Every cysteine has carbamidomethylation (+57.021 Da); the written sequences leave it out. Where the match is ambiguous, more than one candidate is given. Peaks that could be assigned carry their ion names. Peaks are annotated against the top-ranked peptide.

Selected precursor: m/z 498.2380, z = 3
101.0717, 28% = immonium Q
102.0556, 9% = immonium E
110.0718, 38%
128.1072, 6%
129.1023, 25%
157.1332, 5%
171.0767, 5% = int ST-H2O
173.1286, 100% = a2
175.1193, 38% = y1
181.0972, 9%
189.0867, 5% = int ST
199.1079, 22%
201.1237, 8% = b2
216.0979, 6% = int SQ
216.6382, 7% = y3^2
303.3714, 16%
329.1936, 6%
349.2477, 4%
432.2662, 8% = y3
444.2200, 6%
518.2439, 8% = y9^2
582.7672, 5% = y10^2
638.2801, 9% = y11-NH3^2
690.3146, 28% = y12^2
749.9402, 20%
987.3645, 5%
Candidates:
1) LSQESTENGDTRR - 99%
Modified residues: none; Elemental formula: C57H97N21O26; Calculated monoisotopic mass: 1491.6914 Da; Precursor mass error: +0.5 ppm; Neutral mass: 1491.692 Da; Order not fixed by the main ion series: S5-D10, T11-R12

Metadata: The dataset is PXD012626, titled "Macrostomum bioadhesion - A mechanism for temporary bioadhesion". Species of origin: Macrostomum lignano. Sample conditions: strain: DV1; material: tail tissue; extract: deglycosylated. Protease used: trypsin. For these measurements the instrument was Q Exactive and fragmentation was done by HCD.